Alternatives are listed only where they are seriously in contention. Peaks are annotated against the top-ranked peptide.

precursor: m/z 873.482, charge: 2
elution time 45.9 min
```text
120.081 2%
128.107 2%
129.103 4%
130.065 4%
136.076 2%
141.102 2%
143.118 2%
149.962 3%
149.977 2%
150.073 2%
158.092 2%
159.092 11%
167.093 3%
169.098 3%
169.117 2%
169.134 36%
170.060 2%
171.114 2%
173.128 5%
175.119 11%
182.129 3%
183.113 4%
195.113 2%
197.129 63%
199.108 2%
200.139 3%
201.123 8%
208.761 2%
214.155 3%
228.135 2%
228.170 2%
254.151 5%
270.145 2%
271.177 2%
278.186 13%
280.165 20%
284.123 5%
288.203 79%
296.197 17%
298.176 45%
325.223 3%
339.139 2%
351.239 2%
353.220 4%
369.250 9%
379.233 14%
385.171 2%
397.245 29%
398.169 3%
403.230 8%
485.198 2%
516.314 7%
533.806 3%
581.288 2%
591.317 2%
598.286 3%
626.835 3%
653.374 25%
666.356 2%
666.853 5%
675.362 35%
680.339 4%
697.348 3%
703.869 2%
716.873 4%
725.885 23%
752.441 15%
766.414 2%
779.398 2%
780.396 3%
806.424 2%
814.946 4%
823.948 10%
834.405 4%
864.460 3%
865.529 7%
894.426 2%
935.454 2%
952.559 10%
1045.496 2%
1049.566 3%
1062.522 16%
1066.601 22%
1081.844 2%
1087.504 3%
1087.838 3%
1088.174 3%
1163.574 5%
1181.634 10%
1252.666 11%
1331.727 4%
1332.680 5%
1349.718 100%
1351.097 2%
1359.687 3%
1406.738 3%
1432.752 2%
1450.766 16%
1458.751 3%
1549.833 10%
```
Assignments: 141.102 -> internal PA-28; 158.092 -> y1-17; 169.098 -> internal PA; 169.134 -> a2; 171.114 -> internal TP-28; 173.128 -> internal VT-28; 175.119 -> y1; 183.113 -> internal VT-18; 197.129 -> b2; 199.108 -> internal TP; 201.123 -> internal VT; 270.145 -> internal TPA; 271.177 -> y2-17; 278.186 -> b3-18; 280.165 -> internal PVT-18; 284.123 -> internal PAD; 288.203 -> y2; 296.197 -> b3; 298.176 -> internal PVT; 369.250 -> a4; 379.233 -> b4-18; 385.171 -> internal TPAD; 397.245 -> b4; 398.169 -> internal PADN; 403.230 -> y3; 485.198 -> internal PADNS; 516.314 -> y4; 533.806 -> y9^2; 591.317 -> y10^2; 598.286 -> internal PADNSL; 626.835 -> y11^2; 653.374 -> y5; 666.356 -> y12-18^2; 666.853 -> y12-17^2; 675.362 -> y12^2; 725.885 -> y13^2; 752.441 -> y6; 766.414 -> y14-18^2; 814.946 -> y15-18^2; 823.948 -> y15^2; 865.529 -> y7; 952.559 -> y8; 1049.566 -> y9-17; 1066.601 -> y9; 1181.634 -> y10; 1252.666 -> y11; 1332.680 -> y12-17; 1349.718 -> y12; 1432.752 -> y13-18; 1450.766 -> y13; 1458.751 -> b14; 1549.833 -> y14
Assignment: VPVTPADNSLVHLDLR, confident, 99%
Modifications: none; Cleavages seen: 15 of 15; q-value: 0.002; Species: Megalocytivirus sp.; Precursor neutral mass: 1744.949 Da; Order not shown by the fragments: none

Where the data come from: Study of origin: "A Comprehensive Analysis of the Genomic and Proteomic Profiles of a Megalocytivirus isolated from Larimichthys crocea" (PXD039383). Biological source: Megalocytivirus sp. The sample: strain: FD201807; material: purified virions; genome: OQ475017. Peptides were produced with trypsin as the protease. Fragment spectra were generated by HCD and measured on Q Exactive HF.